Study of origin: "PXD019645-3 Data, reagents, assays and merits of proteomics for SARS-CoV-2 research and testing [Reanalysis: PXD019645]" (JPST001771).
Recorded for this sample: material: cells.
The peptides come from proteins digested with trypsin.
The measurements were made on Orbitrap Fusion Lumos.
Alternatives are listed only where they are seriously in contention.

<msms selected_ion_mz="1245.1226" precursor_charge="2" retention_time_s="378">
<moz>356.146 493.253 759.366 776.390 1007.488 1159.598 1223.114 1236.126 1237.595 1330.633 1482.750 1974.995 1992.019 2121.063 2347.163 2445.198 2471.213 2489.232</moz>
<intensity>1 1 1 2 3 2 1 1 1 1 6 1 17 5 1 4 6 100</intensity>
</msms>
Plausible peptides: {"AAPEEPQQRPPEAVAAAPAGTTSSR": "90%"}
Modifications: none
Molecular formula: C104H169N33O38
Precursor error: +0.0 ppm
Matched intensity: 91%
Bonds covered: 6 of 24
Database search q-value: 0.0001
Neutral mass: 2488.231 Da
Residues the ladder does not order: P3-E4, P6-R9, P10-E12, A13-A17, P18-R25
Matched peaks:
| m/z | ion |
|---|---|
| 356.146 | int(PEE) |
| 759.366 | y8-NH3 |
| 776.390 | y8 |
| 1007.488 | b9 |
| 1159.598 | y13 |
| 1330.633 | b12 |
| 1482.750 | y16 |
| 1974.995 | y20-NH3 |
| 1992.019 | y20 |
| 2121.063 | y21 |
| 2347.163 | y23 |
| 2489.232 | precursor |